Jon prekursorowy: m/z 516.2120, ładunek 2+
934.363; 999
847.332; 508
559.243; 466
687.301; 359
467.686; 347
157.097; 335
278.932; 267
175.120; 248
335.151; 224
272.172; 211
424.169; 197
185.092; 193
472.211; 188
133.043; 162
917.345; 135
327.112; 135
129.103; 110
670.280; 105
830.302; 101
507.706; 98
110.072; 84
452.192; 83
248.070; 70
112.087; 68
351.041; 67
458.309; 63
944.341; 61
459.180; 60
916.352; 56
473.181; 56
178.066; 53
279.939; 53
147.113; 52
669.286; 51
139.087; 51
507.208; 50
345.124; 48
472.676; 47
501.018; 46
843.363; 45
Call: PSC[Carbamidomethyl]QSHC[Carbamidomethyl]R [99%]
Modifications: carbamidomethylation on C3 and carbamidomethylation on C7; Chemical formula: C38H62N16O14S2; Calculated monoisotopic mass: 1030.4073 Da; Precursor error: +2.1 ppm; Bond coverage: 7 of 7; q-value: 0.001; Neutral mass: 1030.409 Da
Interpreted peaks:
175.120 y1
335.151 y2
472.211 y3
559.243 y4
687.301 y5
847.332 y6
424.169 y6++
934.363 y7
467.686 y7++
185.092 b2
345.124 b3
473.181 b4
669.286 y5-H2O
670.280 y5-NH3
830.302 y6-NH3
916.352 y7-H2O
917.345 y7-NH3
327.112 b3-H2O
157.097 a2
507.208 parent-H2O++
248.070 int(SC[Carbamidomethyl])
110.072 Imm-H
112.087 Imm-R-NH3
133.043 Imm-C(cam)

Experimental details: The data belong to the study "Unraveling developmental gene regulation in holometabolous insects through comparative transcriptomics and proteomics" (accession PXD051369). Organism: Bombyx mori. Conditions of this sample: material: whole animal; time: pupa, day 3 post-pupation; stage: pupa. enzyme=trypsin. Instrument: Orbitrap Exploris 480; fragmentation: HCD.